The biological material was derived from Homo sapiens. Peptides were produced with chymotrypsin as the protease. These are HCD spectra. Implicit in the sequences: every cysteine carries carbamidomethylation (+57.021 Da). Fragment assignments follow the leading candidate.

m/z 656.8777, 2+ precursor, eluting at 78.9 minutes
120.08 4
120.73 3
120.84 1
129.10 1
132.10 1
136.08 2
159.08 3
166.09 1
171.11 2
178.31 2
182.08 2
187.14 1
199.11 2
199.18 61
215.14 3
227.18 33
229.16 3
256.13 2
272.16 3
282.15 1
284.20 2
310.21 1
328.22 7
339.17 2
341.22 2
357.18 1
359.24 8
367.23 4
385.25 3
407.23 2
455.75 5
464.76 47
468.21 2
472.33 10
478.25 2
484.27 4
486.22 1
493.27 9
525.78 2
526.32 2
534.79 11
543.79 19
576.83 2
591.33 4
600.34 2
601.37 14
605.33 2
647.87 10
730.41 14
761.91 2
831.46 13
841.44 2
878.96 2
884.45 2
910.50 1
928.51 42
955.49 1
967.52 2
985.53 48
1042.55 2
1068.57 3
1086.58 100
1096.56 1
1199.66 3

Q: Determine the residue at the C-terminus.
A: Leucine or isoleucine (L/I)

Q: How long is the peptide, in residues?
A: Peptide length = 12 residues.

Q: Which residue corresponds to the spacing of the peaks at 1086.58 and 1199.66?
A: For a gap of 113.08, the match is leucine or isoleucine (L/I), with residue mass 113.08.

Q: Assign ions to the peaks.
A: 1086.58 y10, 199.18 a2, 985.53 y9, 464.76 y8 2+, 928.51 y8, 227.18 b2, 543.79 y10 2+, 730.41 y6, 601.37 y5, 831.46 y7, 534.79 y10-H2O 2+, 647.87 precursor-H2O 2+, 472.33 y4, 493.27 y9 2+, 359.24 y3, 328.22 b3, 455.75 y8-H2O 2+, 367.23 b4-H2O, 484.27 y9-H2O 2+, 591.33 b11 2+, 1068.57 y10-H2O, 215.14 IT internal, 385.25 b4, 272.16 ITG internal, 159.08 TG internal, 1199.66 y11, 199.11 PT internal, 407.23 y7-H2O 2+, 600.34 y11 2+, 256.13 TGP internal, 171.11 PT-CO internal, 967.52 y9-H2O, 910.50 y8-H2O, 187.14 IT-CO internal, 357.18 TGPT internal, 310.21 b3-H2O, 132.10 y1

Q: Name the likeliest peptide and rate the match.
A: LITGPTEEIRAL 0.99